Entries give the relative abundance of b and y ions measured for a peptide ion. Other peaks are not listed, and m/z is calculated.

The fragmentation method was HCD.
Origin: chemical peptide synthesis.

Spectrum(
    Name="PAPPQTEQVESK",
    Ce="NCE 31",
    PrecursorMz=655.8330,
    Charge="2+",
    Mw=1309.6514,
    peakList=[(147.1128, 4, "y1"), (169.0972, 14, "b2"), (234.1448, 10, "y2"), (266.1499, 3, "b3"), (363.1874, 3, "y3"), (462.2558, 1, "y4"), (474.7353, 1, "y8^2"), (523.2617, 24, "y9^2"), (571.7880, 100, "y10^2"), (590.3144, 1, "y5"), (592.3090, 1, "b6"), (607.3066, 1, "y11^2"), (719.3570, 2, "y6"), (721.3515, 1, "b7"), (820.4047, 4, "y7"), (849.4101, 1, "b8"), (948.4633, 3, "y8"), (948.4785, 3, "b9"), (1045.5160, 14, "y9"), (1142.5688, 7, "y10"), (1164.5531, 1, "b11"), (1213.6060, 1, "y11")]
)

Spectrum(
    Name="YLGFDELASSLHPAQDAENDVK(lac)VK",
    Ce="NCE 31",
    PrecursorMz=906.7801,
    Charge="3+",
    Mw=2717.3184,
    peakList=[(147.1128, 41, "y1"), (246.1812, 17, "y2"), (277.1547, 100, "b2"), (334.1761, 58, "b3"), (446.2973, 22, "y3"), (481.2445, 4, "b4"), (545.3657, 21, "y4"), (644.8226, 1, "y11^2"), (667.3248, 3, "b12^2"), (693.3490, 10, "y12^2"), (751.3698, 6, "b14^2"), (761.8784, 21, "y13^2"), (774.4356, 13, "y6"), (815.3990, 15, "b15^2"), (861.9365, 7, "y15^2"), (903.4782, 5, "y7"), (905.4525, 62, "y16^2"), (909.4352, 7, "b8"), (940.9711, 28, "y17^2"), (974.5153, 9, "y8"), (996.4673, 18, "b9"), (997.5131, 33, "y18^2"), (1062.0344, 16, "y19^2"), (1083.4993, 3, "b10"), (1089.5422, 24, "y9"), (1119.5479, 33, "y20^2"), (1193.0820, 11, "y21^2"), (1217.6008, 6, "y10"), (1221.5928, 72, "y22^2"), (1286.6138, 1, "b23^2"), (1288.6379, 1, "y11"), (1333.6423, 1, "b12"), (1385.6907, 65, "y12"), (1522.7496, 13, "y13"), (1635.8336, 2, "y14"), (1809.8977, 3, "y16")]
)

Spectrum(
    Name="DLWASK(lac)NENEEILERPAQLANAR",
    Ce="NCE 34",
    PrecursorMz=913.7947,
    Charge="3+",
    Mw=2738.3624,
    peakList=[(175.1190, 33, "y1"), (229.1183, 21, "b2"), (246.1561, 5, "y2"), (360.1990, 2, "y3"), (415.1976, 42, "b3"), (431.2361, 7, "y4"), (486.2347, 17, "b4"), (498.7885, 19, "y9^2"), (544.3202, 7, "y5"), (563.3098, 6, "y10^2"), (619.8518, 12, "y11^2"), (672.3787, 4, "y6"), (676.3939, 27, "y12^2"), (740.9152, 19, "y13^2"), (743.4158, 4, "y7"), (805.4365, 9, "y14^2"), (840.4686, 42, "y8"), (862.4579, 44, "y15^2"), (926.9792, 23, "y16^2"), (984.0007, 63, "y17^2"), (1084.0587, 35, "y18^2"), (1125.6123, 14, "y10"), (1127.5747, 100, "y19^2"), (1155.0741, 34, "b19^2"), (1163.0933, 82, "y20^2"), (1190.5927, 6, "b20^2"), (1247.6140, 4, "b21^2"), (1256.1329, 10, "y21^2")]
)

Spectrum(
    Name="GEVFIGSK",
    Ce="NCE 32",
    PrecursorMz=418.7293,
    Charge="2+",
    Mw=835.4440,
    peakList=[(147.1128, 20, "y1"), (187.0713, 100, "b2"), (234.1448, 19, "y2"), (276.1630, 8, "y5^2"), (286.1397, 16, "b3"), (291.1663, 63, "y3"), (325.6972, 4, "y6^2"), (404.2504, 52, "y4"), (433.2082, 4, "b4"), (546.2922, 1, "b5"), (551.3188, 95, "y5"), (603.3137, 4, "b6"), (650.3872, 94, "y6"), (779.4298, 1, "y7")]
)

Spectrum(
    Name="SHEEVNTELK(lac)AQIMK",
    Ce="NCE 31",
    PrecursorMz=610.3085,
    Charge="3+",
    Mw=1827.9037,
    peakList=[(147.1128, 100, "y1"), (225.0982, 15, "b2"), (278.1533, 15, "y2"), (354.1408, 17, "b3"), (391.2374, 4, "y3"), (395.7282, 2, "y6^2"), (399.1748, 8, "b7^2"), (452.2702, 9, "y7^2"), (483.1834, 8, "b4"), (519.2960, 15, "y4"), (590.3331, 17, "y5"), (655.8148, 1, "b11^2"), (673.8710, 3, "y11^2"), (696.2947, 11, "b6"), (776.3861, 2, "b13^2"), (790.4492, 16, "y6"), (797.3424, 2, "b7"), (903.5332, 11, "y7"), (926.3850, 9, "b8"), (1032.5758, 5, "y8"), (1039.4691, 4, "b9")]
)

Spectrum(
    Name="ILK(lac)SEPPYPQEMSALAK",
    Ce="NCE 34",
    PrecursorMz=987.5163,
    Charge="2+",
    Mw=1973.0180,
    peakList=[(147.1128, 9, "y1"), (218.1499, 10, "y2"), (227.1754, 10, "b2"), (331.2340, 3, "y3"), (402.2711, 4, "y4"), (427.2915, 33, "b3"), (487.7524, 5, "y9^2"), (489.3031, 4, "y5"), (514.3235, 6, "b4"), (620.3436, 6, "y6"), (643.3661, 2, "b5"), (666.3369, 34, "y12^2"), (749.3862, 3, "y7"), (974.4976, 38, "y9"), (1000.5350, 3, "b8"), (1137.5609, 8, "y10"), (1234.6136, 17, "y11"), (1331.6664, 100, "y12"), (1460.7090, 4, "y13"), (1547.7410, 6, "y14")]
)

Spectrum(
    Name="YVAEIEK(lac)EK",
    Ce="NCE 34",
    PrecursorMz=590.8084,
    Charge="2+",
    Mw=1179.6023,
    peakList=[(147.1128, 12, "y1"), (263.1390, 27, "b2"), (276.1554, 4, "y2"), (334.1761, 5, "b3"), (463.2187, 2, "b4"), (476.2715, 22, "y3"), (576.3028, 8, "b5"), (605.3141, 18, "y4"), (718.3981, 25, "y5"), (847.4407, 17, "y6"), (918.4778, 100, "y7"), (1017.5463, 10, "y8")]
)

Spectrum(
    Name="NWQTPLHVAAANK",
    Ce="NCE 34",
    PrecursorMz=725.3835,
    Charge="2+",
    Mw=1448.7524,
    peakList=[(147.1128, 30, "y1"), (261.1557, 26, "y2"), (301.1295, 64, "b2"), (332.1928, 19, "y3"), (355.7008, 8, "y7^2"), (403.2299, 19, "y4"), (429.1881, 39, "b3"), (460.7693, 9, "y9^2"), (474.2671, 38, "y5"), (511.2931, 7, "y10^2"), (530.2358, 10, "b4"), (573.3355, 24, "y6"), (575.3224, 6, "y11^2"), (668.3621, 60, "y12^2"), (710.3944, 33, "y7"), (823.4785, 7, "y8"), (877.4315, 5, "b7"), (920.5312, 100, "y9"), (976.4999, 12, "b8"), (1021.5789, 56, "y10"), (1047.5370, 11, "b9"), (1118.5741, 9, "b10"), (1149.6375, 28, "y11"), (1189.6113, 14, "b11")]
)